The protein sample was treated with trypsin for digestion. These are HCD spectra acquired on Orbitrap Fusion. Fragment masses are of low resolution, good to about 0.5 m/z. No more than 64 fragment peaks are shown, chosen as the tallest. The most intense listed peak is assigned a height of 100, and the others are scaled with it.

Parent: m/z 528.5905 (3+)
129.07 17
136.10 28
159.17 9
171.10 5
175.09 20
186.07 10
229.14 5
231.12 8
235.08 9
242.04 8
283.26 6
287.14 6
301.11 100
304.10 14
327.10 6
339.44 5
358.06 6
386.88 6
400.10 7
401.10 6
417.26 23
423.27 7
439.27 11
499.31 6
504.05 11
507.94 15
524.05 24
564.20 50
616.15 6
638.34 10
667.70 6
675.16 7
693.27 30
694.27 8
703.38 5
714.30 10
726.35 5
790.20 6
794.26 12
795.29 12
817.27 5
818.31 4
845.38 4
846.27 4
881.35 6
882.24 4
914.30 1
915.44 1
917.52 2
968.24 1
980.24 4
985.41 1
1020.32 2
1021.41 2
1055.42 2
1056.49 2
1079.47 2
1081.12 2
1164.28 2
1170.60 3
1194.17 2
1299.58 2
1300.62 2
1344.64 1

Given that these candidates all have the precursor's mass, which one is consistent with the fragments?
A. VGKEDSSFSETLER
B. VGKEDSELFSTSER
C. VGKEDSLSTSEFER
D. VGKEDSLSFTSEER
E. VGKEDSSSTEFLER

(E)

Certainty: high, 99%
Peak annotations: 129.07 (a2) | 175.09 (y1) | 287.14 (y2-NH3) | 304.10 (y2) | 400.10 (y3-NH3) | 417.26 (y3) | 564.20 (y4) | 616.15 (b6) | 693.27 (y5) | 694.27 (y5 isotope) | 703.38 (b7) | 714.30 (y12^2) | 790.20 (b8) | 794.26 (y6) | 881.35 (y7) | 1020.32 (b10) | 1055.42 (y9) | 1170.60 (y10) | 1299.58 (y11)